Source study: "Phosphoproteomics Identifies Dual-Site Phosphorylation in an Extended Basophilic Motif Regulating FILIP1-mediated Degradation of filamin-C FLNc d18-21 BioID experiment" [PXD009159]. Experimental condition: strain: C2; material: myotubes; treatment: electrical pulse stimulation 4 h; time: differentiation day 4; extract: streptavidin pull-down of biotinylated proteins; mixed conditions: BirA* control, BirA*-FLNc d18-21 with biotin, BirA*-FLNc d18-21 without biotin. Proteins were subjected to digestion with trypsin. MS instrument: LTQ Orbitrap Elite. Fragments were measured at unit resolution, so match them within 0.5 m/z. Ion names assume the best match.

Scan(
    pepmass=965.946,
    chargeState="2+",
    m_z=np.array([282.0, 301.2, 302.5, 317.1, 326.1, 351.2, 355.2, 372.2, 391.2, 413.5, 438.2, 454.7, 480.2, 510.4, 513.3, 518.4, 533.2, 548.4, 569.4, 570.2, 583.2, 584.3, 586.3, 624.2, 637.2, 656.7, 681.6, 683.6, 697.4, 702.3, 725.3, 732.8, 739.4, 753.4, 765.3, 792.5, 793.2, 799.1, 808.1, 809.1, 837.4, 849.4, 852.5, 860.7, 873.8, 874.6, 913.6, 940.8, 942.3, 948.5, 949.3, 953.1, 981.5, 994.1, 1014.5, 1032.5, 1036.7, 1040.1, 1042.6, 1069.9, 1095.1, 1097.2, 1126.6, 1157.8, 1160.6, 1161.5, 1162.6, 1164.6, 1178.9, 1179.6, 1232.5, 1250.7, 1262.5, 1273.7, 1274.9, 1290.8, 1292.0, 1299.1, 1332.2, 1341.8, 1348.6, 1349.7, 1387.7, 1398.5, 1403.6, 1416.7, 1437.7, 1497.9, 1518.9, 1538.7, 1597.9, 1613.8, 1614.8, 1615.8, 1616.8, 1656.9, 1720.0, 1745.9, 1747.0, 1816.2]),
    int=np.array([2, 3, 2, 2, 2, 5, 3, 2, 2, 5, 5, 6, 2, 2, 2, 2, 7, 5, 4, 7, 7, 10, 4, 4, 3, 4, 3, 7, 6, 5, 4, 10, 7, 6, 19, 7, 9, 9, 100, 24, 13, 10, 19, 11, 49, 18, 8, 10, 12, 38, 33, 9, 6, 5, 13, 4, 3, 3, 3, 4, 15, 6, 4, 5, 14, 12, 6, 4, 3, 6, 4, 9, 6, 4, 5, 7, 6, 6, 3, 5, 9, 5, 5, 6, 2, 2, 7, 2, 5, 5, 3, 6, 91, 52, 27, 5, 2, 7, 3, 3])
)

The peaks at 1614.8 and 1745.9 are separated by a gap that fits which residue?
With a residue mass of 131.0, methionine (M) matches the gap of 131.1.

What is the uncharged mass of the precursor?
1929.877 Da, obtained as 2 × (m/z − 1.00728).

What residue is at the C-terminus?
Lysine, i.e. K.

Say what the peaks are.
{"b(3)": 317.1, "y(5)": 583.2, "y(14)-H2O 2+": 799.1, "y(14) 2+": 808.1, "y(15) 2+": 873.8, "y(10)": 1160.6, "b(11)-NH3": 1232.5, "y(11)": 1273.7, "b(12)": 1348.6, "b(12) iso1": 1349.7, "y(14)": 1614.8, "y(14) iso1": 1615.8, "y(15)": 1745.9, "y(15) iso1": 1747.0}

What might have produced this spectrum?
NAMPEDIDEYAVEIEGK(+8.01), confident, 98%

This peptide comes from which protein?
Titin (Ttn, A2ASS6), residues 13157 to 13173.

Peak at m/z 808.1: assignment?
The signal at m/z 808.1 is annotated y(14) 2+: the last 14 residues (PEDIDEYAVEIEGK), charge 2+.

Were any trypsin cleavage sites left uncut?
No, none.